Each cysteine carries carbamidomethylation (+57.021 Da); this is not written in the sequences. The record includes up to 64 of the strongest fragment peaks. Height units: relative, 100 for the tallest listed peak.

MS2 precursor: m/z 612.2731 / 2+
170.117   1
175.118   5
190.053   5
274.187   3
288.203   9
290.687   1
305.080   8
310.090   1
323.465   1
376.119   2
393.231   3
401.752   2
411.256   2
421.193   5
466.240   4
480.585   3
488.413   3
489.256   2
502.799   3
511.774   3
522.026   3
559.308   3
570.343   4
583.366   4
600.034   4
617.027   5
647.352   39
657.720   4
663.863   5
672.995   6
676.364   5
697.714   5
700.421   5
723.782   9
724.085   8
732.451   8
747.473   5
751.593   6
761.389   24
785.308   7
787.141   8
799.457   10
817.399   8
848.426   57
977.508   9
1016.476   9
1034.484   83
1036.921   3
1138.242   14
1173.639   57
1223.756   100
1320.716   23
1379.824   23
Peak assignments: 175.118 is y1, 288.203 is y2, 647.352 is y5, 761.389 is y6, 848.426 is y7, 1034.484 is y9, 190.053 is b1, 305.080 is b2, 376.119 is b3, 1016.476 is y9-H2O
Possible peptides: {"(ac)-M(ox)DASNPFDLR": "high, 99%"}
Formula: C51H78N14O19S | Bonds covered: 7 of 9

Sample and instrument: The sample under study is from Physcomitrium patens. Proteolysis: trypsin. The data come from LTQ Orbitrap Velos.